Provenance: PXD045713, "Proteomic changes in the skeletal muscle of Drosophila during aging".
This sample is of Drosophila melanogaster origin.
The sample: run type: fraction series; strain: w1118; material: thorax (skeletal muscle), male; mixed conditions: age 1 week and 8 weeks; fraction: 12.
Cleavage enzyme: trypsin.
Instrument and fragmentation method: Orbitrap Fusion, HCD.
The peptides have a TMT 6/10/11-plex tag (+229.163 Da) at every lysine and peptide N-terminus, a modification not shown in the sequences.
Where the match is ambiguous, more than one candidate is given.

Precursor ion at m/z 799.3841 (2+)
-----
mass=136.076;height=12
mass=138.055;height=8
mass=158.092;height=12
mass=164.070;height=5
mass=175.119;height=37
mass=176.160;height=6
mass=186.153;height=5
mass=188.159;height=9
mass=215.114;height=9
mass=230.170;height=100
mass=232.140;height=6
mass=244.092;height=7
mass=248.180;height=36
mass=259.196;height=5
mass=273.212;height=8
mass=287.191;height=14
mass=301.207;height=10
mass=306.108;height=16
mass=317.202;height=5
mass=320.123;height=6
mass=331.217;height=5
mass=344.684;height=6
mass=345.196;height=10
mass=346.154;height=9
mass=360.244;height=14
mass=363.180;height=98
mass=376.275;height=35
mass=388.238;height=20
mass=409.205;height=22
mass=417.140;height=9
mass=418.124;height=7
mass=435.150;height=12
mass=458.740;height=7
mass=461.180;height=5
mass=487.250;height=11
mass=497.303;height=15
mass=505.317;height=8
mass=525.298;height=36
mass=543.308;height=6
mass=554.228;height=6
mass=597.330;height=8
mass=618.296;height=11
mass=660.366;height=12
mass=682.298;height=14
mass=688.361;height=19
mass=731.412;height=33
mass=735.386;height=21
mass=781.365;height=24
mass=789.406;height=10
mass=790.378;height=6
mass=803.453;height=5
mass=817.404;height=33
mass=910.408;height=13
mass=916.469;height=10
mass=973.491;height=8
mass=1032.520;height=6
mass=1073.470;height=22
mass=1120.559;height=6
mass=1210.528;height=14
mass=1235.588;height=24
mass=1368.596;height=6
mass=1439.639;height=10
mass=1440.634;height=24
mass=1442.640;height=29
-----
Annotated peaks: 175.119 -> y1 +R | 232.140 -> y2 +G | 363.180 -> y3 +M | 682.298 -> y6 +GFD | 781.365 -> y7 +V | 910.408 -> y8 +E | 1073.470 -> y9 +Y | 1210.528 -> y10 +H | 287.191 -> b1 +G | 388.238 -> b2 +T | 525.298 -> b3 +H | 688.361 -> b4 +Y | 817.404 -> b5 +E | 916.469 -> b6 +V | 458.740 -> b6++ | 973.491 -> b7 +G | 487.250 -> b7++ | 1120.559 -> b8 +F | 1235.588 -> b9 +D | 618.296 -> b9++ | 158.092 -> y1-NH3 | 215.114 -> y2-NH3 | 346.154 -> y3-NH3 | 461.180 -> y4-NH3 | 259.196 -> a1 | 360.244 -> a2 | 497.303 -> a3 | 660.366 -> a4 | 789.406 -> a5 | 790.378 -> prec-H2O++ | 320.123 -> internal GFD | 136.076 -> Y immonium | 230.170 -> intact tag
Suggested sequence: GTHYEVGFDMGR
Estimated confidence: high, 99%
Elemental formula: C67[13C]4H105N18[15N]O21S
Mass error: -1.3 ppm
Intensity explained: 63%
Backbone bonds with an ion: 11 of 11
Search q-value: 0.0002
Neutral mass: 1596.754 Da